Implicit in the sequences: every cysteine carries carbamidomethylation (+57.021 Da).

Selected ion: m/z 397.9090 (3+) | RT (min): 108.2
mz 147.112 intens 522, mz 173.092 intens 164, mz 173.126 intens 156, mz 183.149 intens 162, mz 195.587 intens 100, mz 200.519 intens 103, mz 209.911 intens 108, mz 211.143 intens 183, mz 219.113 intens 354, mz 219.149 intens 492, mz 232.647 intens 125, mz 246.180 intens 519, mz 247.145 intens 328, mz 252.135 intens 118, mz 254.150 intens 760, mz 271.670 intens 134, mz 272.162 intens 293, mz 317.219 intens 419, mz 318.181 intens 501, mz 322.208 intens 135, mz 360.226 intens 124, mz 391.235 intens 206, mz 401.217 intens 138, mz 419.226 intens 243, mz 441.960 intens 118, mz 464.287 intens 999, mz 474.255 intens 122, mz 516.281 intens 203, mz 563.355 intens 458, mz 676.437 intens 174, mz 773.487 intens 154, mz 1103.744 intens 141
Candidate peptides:
* ATVFPLVFAVK | 99%
PTMs: none | Calculated mass: 1190.7063 Da | Error: -1.0 ppm | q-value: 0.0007 | Order not shown by the fragments: A1-T2
Explained peaks:
464.29 y4
254.15 b3-H2O
147.11 y1
246.18 y2
318.18 int. VFA
219.15 int. VF-CO
563.36 y5
317.22 y3
219.11 int. FA
247.15 int. VF
272.16 b3
419.23 b4
391.24 a4
516.28 b5
211.14 int. PL
676.44 y6
173.09 b2
183.15 int. PL-CO
773.49 y7
401.22 b4-H2O
232.65 y4²⁺
360.23 int. LVF

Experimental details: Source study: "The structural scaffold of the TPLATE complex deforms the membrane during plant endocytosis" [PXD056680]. Taxonomy: Arabidopsis thaliana. Purified TPLATE complex crosslinked with DSSO in solution, reduced, alkylated, Trypsin/LysC digested; nanoLC on 50 cm μPAC C18 column, Orbitrap Fusion Lumos data-dependent acquisition with stepped HCD. Digestion was done with trypsin.